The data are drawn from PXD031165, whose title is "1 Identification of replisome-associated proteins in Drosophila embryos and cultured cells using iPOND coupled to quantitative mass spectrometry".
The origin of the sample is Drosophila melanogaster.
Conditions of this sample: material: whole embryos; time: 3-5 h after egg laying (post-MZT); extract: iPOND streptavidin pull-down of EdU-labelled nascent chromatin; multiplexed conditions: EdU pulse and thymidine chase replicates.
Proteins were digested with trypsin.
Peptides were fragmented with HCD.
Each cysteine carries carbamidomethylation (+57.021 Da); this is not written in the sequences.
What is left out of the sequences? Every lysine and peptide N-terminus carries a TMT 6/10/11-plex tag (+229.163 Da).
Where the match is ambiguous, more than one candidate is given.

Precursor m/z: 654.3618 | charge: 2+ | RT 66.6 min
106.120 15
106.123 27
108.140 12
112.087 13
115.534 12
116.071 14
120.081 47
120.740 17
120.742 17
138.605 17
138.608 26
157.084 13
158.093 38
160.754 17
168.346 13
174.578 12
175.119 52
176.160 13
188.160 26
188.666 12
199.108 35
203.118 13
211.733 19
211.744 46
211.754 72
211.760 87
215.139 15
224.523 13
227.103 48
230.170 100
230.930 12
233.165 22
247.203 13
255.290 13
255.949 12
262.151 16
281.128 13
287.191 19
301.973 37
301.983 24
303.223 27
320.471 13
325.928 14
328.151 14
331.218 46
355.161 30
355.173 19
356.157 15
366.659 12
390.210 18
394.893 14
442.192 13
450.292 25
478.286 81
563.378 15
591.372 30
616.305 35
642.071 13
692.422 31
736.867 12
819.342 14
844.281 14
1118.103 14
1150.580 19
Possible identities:
#1 TFITPEQSR (very strong)
Molecular formula: C55[13C]4H95N14[15N]O18
Monoisotopic mass: 1306.7084 Da
Backbone bonds with an ion: 7 of 8
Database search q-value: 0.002
Order taken from the database: P5-E6
Annotated peaks: 112.087 = imm. R-NH3; 120.081 = imm. F; 158.093 = y1-NH3; 175.119 = y1; 230.170 = intact tag; 262.151 = y2; 303.223 = a1; 328.151 = int. TPE; 331.218 = b1; 355.161 = int. PEQ; 390.210 = y3; 442.192 = int. PEQS; 450.292 = a2; 478.286 = b2; 563.378 = a3; 591.372 = b3; 616.305 = y5; 692.422 = b4